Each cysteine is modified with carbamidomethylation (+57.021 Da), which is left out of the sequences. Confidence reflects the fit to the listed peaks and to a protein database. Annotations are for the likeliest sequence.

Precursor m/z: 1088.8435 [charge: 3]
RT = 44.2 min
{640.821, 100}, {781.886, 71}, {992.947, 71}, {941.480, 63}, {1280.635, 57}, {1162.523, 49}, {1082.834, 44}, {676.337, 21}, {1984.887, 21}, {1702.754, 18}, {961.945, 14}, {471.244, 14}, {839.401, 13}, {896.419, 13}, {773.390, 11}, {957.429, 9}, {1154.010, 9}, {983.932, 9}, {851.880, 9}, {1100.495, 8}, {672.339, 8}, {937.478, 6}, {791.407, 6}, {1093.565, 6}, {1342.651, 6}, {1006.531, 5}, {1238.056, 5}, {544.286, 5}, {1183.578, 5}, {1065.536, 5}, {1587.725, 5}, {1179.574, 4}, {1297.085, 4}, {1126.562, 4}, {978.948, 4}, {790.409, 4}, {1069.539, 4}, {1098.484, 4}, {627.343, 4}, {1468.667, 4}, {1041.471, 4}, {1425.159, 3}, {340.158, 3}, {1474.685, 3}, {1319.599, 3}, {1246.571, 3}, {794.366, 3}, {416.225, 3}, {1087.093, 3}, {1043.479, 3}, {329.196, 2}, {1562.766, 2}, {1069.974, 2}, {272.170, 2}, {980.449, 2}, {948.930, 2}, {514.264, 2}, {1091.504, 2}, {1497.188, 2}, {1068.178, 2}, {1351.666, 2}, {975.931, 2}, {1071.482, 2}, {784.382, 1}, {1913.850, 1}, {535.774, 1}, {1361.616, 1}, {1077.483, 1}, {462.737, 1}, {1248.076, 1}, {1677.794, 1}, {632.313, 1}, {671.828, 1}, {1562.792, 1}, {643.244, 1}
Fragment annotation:
272.170	y2
329.196	y3
416.225	y4
471.244	y9++
514.264	b4
544.286	y5
627.343	b5
632.313	y13-NH3++
640.821	y13++
671.828	b10++
672.339	y6
676.337	y14++
773.390	y7
781.886	y16++
790.409	b6
794.366	b12++
839.401	y17++
851.880	b13++
896.419	y18++
937.478	b7
941.480	y9
957.429	b15++
961.945	y19++
983.932	b16-H2O++
992.947	b16++
1041.471	b17++
1043.479	y20++
1065.536	b8
1069.539	y10
1069.974	b18++
1082.834	p-H2O+++
1100.495	y21++
1126.562	y11
1154.010	b20-NH3++
1162.523	b20++
1179.574	b9
1183.578	y12
1238.056	y23++
1246.571	b22++
1280.635	y13
1297.085	b23++
1319.599	y24++
1342.651	b10
1351.666	y14
1425.159	b25++
1468.667	b26++
1497.188	b27++
1562.766	y16
1587.725	b12
1677.794	y17
1702.754	b13
1913.850	b15
1984.887	b16
Best hit: VREELYFQNYMNDPNAPGGQPATQQSGPR
Reliability: 99%
Molecular formula: C140H210N42O47S
Precursor mass error: +1.0 ppm
Order not shown by the fragments: V1-E4, P14-N15, P21-A22, P28-R29

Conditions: The sample comes from Arabidopsis thaliana. The sample: extract: IgG bead affinity purification, in-gel tryptic digest. Peptides were produced with trypsin as the protease. Spectra from maXis.